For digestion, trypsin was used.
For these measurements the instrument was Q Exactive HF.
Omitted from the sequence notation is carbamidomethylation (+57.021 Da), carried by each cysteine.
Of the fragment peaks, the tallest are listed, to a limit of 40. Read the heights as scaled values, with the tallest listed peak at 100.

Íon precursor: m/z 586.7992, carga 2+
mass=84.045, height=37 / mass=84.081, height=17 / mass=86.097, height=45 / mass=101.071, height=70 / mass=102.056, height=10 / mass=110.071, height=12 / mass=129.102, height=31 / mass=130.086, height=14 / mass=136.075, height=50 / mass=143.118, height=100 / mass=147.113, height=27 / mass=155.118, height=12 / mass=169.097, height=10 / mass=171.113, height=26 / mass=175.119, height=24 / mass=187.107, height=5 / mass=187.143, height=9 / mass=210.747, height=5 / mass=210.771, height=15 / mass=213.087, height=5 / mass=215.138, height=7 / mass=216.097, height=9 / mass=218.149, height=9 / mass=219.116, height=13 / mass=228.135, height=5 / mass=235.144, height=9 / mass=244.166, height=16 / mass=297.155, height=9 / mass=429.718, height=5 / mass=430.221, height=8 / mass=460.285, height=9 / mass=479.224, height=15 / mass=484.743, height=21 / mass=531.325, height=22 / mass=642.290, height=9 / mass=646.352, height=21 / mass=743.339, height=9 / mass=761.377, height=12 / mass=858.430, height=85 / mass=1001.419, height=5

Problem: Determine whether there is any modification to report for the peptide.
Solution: Negative.

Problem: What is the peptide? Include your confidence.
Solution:
1. VSQPDDAATLR (confidence 99%)

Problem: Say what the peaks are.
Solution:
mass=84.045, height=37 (immonium Q-NH3) / mass=84.081, height=17 (unknown) / mass=86.097, height=45 (immonium L/I) / mass=101.071, height=70 (immonium Q) / mass=102.056, height=10 (unknown) / mass=110.071, height=12 (unknown) / mass=129.102, height=31 (unknown) / mass=130.086, height=14 (unknown) / mass=136.075, height=50 (unknown) / mass=143.118, height=100 (unknown) / mass=147.113, height=27 (unknown) / mass=155.118, height=12 (unknown) / mass=169.097, height=10 (b2-H2O) / mass=171.113, height=26 (unknown) / mass=175.119, height=24 (y1) / mass=187.107, height=5 (b2) / mass=187.143, height=9 (unknown) / mass=210.747, height=5 (unknown) / mass=210.771, height=15 (unknown) / mass=213.087, height=5 (unknown) / mass=215.138, height=7 (unknown) / mass=216.097, height=9 (unknown) / mass=218.149, height=9 (unknown) / mass=219.116, height=13 (unknown) / mass=228.135, height=5 (unknown) / mass=235.144, height=9 (unknown) / mass=244.166, height=16 (unknown) / mass=297.155, height=9 (b3-H2O) / mass=429.718, height=5 (y8++) / mass=430.221, height=8 (unknown) / mass=460.285, height=9 (y4) / mass=479.224, height=15 (unknown) / mass=484.743, height=21 (y9-H2O++) / mass=531.325, height=22 (y5) / mass=642.290, height=9 (unknown) / mass=646.352, height=21 (y6) / mass=743.339, height=9 (unknown) / mass=761.377, height=12 (y7) / mass=858.430, height=85 (y8) / mass=1001.419, height=5 (unknown)